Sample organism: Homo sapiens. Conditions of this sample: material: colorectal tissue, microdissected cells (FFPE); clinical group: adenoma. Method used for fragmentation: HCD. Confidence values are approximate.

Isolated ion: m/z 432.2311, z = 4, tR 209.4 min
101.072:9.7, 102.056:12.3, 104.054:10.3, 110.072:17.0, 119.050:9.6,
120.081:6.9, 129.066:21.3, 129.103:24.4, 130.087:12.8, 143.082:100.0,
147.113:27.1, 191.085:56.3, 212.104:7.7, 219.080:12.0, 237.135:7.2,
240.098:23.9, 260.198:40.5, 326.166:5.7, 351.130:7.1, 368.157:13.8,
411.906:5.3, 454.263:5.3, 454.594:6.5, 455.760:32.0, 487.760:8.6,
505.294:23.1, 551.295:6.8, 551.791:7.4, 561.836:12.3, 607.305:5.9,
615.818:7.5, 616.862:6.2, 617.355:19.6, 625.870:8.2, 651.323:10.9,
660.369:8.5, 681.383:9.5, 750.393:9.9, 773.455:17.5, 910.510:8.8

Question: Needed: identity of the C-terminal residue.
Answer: That is lysine (K).

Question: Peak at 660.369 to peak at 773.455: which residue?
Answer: The step is 113.086; leucine or isoleucine (L/I) has residue mass 113.084 and matches it.

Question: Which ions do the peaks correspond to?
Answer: 101.072: Imm-Q, 102.056: Imm-E, 104.054: Imm-M, 110.072: Imm-H, 129.103: y(1)-H2O+, 130.087: y(1)-NH3+, 147.113: y(1)+, 191.085: a(2)+, 219.080: b(2)+, 237.135: internal VH, 260.198: y(2)+, 455.760: y(7)++, 505.294: y(8)++, 561.836: y(9)++, 616.862: y(10)-H2O++, 617.355: y(10)-NH3++, 625.870: y(10)++, 660.369: y(5)+, 681.383: y(11)-NH3++, 773.455: y(6)+, 910.510: y(7)+

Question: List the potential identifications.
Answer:
  SMEQQIVHLERDIK, probability 99%

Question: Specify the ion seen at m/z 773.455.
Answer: For m/z 773.455, the assignment is y(6)+: the last 6 residues (LERDIK), charge 1+.

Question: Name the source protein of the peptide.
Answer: Protein diaphanous homolog 2 (DIAPH2, O60879), residues 918 to 931.

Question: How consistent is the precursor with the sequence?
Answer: The theoretical m/z is 432.2293, which gives an error of +4.2 ppm.

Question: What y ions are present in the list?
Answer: y1, y2, y5, y6, y7, y8, y9 and y10.